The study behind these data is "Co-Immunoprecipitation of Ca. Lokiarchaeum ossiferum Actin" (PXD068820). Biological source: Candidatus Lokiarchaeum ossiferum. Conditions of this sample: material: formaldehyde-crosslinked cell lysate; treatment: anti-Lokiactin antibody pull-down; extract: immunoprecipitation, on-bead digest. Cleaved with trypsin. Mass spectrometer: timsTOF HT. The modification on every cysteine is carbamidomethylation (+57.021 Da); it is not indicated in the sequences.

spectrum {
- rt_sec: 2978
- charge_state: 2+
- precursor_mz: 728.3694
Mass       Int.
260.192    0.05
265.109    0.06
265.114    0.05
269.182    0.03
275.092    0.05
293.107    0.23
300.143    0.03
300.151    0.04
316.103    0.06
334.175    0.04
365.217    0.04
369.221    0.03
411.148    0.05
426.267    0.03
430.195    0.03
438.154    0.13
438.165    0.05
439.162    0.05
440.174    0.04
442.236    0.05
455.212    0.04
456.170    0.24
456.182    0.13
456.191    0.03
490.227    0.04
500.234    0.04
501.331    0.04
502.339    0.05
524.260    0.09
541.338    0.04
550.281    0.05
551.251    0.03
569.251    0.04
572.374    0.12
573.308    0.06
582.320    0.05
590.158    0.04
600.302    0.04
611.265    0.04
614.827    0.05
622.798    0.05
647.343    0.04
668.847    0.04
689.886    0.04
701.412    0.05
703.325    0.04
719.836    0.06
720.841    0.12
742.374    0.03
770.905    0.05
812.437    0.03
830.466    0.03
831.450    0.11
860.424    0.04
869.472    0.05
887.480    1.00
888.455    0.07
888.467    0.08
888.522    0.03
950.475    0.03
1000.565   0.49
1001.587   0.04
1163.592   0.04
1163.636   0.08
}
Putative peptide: EYYIGEEALQLK (confidence 99%)
Monoisotopic mass: 1454.7293 Da
Share of listed intensity explained: 48%
Cleavages seen: 8 of 11
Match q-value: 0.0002
Source protein: Actin, cytoplasmic 2 (NEF87_003313, A0ABY6HUK8)
Species: Candidatus Lokiarchaeum
Order not shown by the fragments: E1-Y2, L9-Q10, L11-K12
Annotated peaks: 260.192 is y2 | 265.114 is a2 | 334.175 is int. YIG | 426.267 is int. ALQL | 438.165 is b3-H2O | 456.182 is b3 | 501.331 is y4 | 551.251 is b4-H2O | 569.251 is b4 | 572.374 is y5 | 573.308 is y10-H2O^2+ | 582.320 is y10^2+ | 701.412 is y6 | 812.437 is y7-H2O | 830.466 is y7 | 869.472 is y8-H2O | 887.480 is y8 | 1000.565 is y9 | 1163.636 is y10